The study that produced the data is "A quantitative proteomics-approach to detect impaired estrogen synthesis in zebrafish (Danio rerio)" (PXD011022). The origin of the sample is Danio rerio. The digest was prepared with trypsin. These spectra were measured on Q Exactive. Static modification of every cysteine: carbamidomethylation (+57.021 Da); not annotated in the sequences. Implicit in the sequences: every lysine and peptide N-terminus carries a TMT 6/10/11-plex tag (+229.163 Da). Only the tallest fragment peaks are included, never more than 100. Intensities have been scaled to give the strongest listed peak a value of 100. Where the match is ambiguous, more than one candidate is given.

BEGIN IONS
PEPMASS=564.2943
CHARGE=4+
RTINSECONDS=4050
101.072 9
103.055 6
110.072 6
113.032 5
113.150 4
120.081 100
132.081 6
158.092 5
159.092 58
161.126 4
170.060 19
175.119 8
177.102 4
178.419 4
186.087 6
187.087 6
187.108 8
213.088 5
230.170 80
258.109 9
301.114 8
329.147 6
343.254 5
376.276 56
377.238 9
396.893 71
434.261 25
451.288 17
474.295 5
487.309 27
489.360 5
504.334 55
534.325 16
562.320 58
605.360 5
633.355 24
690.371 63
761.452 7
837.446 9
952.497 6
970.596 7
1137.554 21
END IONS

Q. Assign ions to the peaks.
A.
ion	m/z
y1	376.276
y2	504.334
y4	761.452
b1	377.238
b2	434.261
b3	562.320
b4	633.355
b5	690.371
b6	837.446
b9	1137.554
y2-NH3	487.309
a3	534.325
a4	605.360
int GQ-CO	158.092
int GQ	186.087
int QE	258.109
int NAD	301.114
int QEA	329.147
immonium Q	101.072
immonium F	120.081
immonium W	159.092
tag ion	230.170

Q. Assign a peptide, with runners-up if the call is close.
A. FGQAGFNADVQEAWQK
Certainty: almost certain, 99%

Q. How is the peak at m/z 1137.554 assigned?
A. What appears at m/z 1137.554 is b9, namely the first 9 residues (FGQAGFNAD), charge 1+.